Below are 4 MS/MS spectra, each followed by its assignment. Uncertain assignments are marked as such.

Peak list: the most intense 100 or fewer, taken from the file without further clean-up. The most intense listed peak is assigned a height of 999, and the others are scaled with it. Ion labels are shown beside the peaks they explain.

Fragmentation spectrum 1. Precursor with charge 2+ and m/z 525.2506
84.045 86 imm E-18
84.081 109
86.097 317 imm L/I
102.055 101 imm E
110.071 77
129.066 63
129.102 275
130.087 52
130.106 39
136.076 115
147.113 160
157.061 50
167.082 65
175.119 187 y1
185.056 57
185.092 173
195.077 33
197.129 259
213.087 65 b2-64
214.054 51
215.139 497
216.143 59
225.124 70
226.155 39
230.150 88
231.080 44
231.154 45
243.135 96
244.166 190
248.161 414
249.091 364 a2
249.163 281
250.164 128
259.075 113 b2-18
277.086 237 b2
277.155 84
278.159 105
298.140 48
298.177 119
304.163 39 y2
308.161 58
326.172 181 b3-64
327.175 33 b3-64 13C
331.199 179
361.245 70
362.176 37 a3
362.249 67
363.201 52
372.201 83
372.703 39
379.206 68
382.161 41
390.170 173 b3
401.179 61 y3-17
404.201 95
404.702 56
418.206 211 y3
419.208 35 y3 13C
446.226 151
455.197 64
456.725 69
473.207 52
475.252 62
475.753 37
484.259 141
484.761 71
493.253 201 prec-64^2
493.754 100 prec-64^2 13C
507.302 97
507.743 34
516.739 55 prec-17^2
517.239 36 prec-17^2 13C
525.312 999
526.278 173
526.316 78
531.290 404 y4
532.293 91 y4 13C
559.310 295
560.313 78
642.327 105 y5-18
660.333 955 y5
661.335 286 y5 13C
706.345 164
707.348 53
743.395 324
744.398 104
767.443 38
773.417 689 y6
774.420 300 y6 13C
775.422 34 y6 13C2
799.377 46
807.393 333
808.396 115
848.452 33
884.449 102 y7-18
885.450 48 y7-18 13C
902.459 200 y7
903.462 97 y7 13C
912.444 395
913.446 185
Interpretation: M[Oxidation]EIELNER, 99%
Explained intensity: 40% | Observed mass: 1048.487 Da

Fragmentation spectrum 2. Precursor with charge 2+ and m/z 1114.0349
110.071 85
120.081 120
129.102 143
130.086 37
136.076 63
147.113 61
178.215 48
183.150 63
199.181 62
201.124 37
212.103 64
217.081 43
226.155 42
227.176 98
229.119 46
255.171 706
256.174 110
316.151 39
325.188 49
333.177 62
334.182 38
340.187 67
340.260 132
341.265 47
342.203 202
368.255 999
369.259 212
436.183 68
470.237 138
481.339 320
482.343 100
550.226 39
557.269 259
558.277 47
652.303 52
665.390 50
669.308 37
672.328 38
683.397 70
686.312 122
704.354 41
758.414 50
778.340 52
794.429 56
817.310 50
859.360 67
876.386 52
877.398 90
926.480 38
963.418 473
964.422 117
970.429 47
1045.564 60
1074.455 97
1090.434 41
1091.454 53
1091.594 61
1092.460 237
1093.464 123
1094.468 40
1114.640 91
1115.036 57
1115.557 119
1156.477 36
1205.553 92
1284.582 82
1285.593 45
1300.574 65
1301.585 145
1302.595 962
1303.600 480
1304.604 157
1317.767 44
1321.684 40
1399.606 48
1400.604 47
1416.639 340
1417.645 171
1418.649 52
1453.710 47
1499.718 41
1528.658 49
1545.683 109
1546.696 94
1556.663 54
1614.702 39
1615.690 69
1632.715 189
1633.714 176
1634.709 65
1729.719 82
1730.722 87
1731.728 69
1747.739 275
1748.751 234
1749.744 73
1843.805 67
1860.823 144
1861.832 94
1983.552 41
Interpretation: unknown
Observed mass: 2226.055 Da

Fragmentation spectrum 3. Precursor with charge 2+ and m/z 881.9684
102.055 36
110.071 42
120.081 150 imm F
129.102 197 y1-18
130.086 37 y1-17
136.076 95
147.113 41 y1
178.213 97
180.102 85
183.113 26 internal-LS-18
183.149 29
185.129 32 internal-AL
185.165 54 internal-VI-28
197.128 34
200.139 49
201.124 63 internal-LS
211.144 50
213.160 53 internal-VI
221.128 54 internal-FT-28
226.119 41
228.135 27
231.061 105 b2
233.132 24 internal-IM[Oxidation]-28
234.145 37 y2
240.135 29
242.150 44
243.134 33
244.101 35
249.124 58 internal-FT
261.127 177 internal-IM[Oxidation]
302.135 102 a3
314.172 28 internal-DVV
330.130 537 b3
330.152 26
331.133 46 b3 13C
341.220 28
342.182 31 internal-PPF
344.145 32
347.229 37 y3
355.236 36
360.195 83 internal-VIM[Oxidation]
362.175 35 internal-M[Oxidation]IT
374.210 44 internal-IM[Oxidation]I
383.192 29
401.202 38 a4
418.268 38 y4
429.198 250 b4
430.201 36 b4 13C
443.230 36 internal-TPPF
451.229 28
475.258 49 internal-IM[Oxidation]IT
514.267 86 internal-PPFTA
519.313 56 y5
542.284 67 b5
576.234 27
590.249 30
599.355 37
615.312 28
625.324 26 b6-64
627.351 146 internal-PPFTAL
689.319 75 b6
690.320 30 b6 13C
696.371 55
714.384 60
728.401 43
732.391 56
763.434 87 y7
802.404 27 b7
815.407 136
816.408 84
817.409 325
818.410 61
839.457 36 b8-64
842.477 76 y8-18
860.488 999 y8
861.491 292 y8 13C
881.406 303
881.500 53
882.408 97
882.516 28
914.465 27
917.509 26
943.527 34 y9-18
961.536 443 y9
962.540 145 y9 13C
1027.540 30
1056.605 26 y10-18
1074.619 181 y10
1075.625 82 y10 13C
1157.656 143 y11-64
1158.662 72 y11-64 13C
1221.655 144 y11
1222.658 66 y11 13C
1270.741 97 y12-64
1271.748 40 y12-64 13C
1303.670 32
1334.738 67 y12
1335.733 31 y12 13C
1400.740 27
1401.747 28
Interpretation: DDVVIM[Oxidation]ITPPFTALSK, 99%
Explained intensity: 71% | Observed mass: 1761.922 Da

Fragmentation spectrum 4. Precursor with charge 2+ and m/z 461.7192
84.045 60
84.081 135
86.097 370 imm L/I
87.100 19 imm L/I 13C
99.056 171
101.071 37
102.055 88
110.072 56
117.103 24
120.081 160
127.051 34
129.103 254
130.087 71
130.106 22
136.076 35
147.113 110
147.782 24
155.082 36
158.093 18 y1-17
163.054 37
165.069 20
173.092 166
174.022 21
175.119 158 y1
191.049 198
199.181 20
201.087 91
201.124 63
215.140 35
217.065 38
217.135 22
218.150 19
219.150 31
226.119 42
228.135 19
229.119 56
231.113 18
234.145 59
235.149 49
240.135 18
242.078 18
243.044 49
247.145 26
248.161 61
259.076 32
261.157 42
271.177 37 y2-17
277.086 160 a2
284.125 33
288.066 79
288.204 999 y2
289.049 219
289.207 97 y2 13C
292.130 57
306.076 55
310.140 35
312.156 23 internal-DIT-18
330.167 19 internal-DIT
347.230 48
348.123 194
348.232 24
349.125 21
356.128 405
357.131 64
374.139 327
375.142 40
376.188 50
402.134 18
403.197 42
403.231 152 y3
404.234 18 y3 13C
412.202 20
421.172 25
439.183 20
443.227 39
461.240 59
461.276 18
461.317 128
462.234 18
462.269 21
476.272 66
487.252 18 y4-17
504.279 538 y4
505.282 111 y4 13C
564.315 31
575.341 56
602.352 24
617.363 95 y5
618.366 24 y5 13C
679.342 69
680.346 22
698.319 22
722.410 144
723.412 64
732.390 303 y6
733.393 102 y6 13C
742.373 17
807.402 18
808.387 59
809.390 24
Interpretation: [Acetyl]-M[Oxidation]DITDIR picked at isotope +1, 90%
Explained intensity: 38% | Observed mass: 921.424 Da (M+1 peak)

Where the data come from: Biological source: Borreliella burgdorferi. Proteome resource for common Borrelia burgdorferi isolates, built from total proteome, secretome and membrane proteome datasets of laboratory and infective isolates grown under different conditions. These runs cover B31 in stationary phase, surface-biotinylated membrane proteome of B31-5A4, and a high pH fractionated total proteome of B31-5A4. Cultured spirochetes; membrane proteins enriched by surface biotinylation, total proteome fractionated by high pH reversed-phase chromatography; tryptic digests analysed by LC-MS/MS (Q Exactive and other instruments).